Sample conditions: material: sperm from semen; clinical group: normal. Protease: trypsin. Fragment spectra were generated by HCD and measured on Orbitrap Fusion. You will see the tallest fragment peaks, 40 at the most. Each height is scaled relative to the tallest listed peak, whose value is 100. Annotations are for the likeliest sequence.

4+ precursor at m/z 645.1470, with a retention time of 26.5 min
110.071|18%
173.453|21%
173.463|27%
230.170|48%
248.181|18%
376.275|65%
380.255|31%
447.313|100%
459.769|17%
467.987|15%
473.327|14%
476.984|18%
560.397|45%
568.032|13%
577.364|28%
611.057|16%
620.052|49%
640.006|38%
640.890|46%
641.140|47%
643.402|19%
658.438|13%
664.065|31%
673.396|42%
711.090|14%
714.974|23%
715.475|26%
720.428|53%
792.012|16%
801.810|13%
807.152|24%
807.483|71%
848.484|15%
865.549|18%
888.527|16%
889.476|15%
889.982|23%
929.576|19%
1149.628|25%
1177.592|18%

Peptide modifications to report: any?
Yes, specifically a TMT 6/10/11-plex tag on the N-terminus, a TMT 6/10/11-plex tag on K1, a TMT 6/10/11-plex tag on K5, carbamidomethylation on C11 and a TMT 6/10/11-plex tag on K14.

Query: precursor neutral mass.
(m/z − 1.00728) × 4 = 2576.559 Da.

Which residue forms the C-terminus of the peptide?
The residue is lysine (K).

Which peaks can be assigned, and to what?
y1 +K[+229.1629] 376.275
y2 +A 447.313
y3 +L 560.397
y4 +C[+57.0215] 720.428
y5 +Q 848.484
y8 +PGF 1149.628
b5²⁺ 658.438
b6²⁺ +I 714.974
b6³⁺ 476.984
b8²⁺ +PG 792.012
b9²⁺ +F 865.549
b9³⁺ 577.364
b10²⁺ +Q 929.576
b10³⁺ 620.052
b11³⁺ +C[+57.0215] 673.396
b12³⁺ +L 711.090
parent-NH3⁴⁺ 640.890
cleaved tag 230.170
parent-NH3⁴⁺ isotope 641.140
b6²⁺ isotope 715.475

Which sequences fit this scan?
* [+229.1629]-K[+229.1629]ELEK[+229.1629]IPGFQC[+57.0215]LAK[+229.1629], confident, 99%

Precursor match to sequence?
The calculated m/z equals 645.1457; accordingly, the error equals +2.1 ppm.

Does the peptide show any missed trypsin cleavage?
Missed cleavage count: 2; located after K1 and K5.

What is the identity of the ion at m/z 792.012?
That peak, m/z 792.012, is b8²⁺: the first 8 residues (KELEKIPG), charge 2+.

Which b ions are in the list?
b5, b6, b8, b9, b10, b11 and b12.